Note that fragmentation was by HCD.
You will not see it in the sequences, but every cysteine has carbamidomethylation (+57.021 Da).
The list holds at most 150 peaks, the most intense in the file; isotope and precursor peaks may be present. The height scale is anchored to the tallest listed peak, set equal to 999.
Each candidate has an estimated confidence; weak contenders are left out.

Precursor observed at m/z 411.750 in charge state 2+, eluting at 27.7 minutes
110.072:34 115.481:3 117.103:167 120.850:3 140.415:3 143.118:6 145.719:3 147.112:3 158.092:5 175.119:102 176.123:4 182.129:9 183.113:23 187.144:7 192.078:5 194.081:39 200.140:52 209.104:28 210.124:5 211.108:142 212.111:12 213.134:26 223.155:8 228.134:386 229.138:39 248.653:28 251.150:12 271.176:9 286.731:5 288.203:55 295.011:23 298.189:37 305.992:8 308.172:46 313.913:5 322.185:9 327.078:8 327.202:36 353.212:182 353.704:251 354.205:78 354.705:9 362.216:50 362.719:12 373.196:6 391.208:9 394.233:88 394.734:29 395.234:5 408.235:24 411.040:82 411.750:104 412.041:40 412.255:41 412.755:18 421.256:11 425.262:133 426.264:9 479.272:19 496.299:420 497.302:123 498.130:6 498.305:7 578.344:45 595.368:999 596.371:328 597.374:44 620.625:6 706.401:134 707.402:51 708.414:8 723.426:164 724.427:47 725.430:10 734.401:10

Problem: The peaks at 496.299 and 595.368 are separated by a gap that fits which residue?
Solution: A gap of 99.069 fits valine (V), residue mass 99.068.

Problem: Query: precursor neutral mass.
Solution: 821.485 Da. Working: subtract the proton mass 1.00728 from the m/z, then multiply by 2.

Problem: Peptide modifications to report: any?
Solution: Nope.

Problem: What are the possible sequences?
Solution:
  VQVAHLR - near certain, 99%

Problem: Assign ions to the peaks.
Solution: 110.07 is immonium H, 158.09 is y1-NH3, 175.12 is y1, 176.12 is y1 isotope, 200.14 is a2, 209.10 is AH internal, 210.12 is b2-H2O, 211.11 is b2-NH3, 212.11 is b2-NH3 isotope, 223.16 is HL-CO internal, 228.13 is b2, 229.14 is b2 isotope, 248.65 is y4++, 251.15 is HL internal, 271.18 is y2-NH3, 288.20 is y2, 298.19 is y5++, 308.17 is VAH internal, 322.19 is AHL internal, 327.20 is b3, 353.70 is y6-NH3++, 354.21 is y6-NH3++ isotope, 354.71 is y6-NH3++ 2nd isotope, 362.22 is y6++, 362.72 is y6++ isotope, 408.24 is y3-NH3, 411.75 is prec++, 412.26 is prec++ isotope, 412.76 is prec++ 2nd isotope, 421.26 is VAHL internal, 425.26 is y3, 426.26 is y3 isotope, 479.27 is y4-NH3, 496.30 is y4, 497.30 is y4 isotope, 498.31 is y4 2nd isotope, 578.34 is y5-NH3, 595.37 is y5, 596.37 is y5 isotope, 597.37 is y5 2nd isotope, 706.40 is y6-NH3, 707.40 is y6-NH3 isotope, 723.43 is y6, 724.43 is y6 isotope, 725.43 is y6 2nd isotope